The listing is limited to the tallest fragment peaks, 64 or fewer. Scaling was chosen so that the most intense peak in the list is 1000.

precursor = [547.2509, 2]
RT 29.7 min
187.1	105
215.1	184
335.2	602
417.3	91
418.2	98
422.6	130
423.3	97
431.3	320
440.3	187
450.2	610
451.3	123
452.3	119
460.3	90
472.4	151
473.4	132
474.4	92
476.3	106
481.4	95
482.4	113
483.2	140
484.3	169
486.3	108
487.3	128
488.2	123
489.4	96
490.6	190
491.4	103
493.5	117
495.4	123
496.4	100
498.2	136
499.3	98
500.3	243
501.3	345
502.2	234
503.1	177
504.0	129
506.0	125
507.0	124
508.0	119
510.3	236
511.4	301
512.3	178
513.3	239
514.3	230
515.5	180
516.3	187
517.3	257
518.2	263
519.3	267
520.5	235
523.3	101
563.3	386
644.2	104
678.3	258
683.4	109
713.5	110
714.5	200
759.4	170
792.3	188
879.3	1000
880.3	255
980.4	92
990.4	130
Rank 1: LTSNDIDC[Carbamidomethyl]R (prob. 0.99)
Mods: carbamidomethylation on C8
Theoretical neutral mass: 1092.4870 Da
Intensity explained: 39%
Cleavages seen: 7 of 8
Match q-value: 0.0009
From protein: Uncharacterized protein (TCDM_02643, V5BQQ6)
Protein positions: 504-512
Neutral mass: 1092.487 Da
Order taken from the database: C8-R9
Explained peaks:
335.2 y2
450.2 y3
563.3 y4
678.3 y5
792.3 y6
879.3 y7
440.3 y7(2+)
980.4 y8
215.1 b2
759.4 b7
431.3 y7-18(2+)
513.3 b5-18
187.1 a2
451.3 y3 13C
880.3 y7 13C

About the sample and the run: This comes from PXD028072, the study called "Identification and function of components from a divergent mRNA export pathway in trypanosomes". The sample is from Trypanosoma cruzi Dm28c. Recorded for this sample: strain: Dm28c; treatment: pull-down bait TcSub2. The peptides result from digestion with trypsin. The mass spectrometer was LTQ Orbitrap XL ETD. Expect fragment mass errors of up to 0.5 m/z.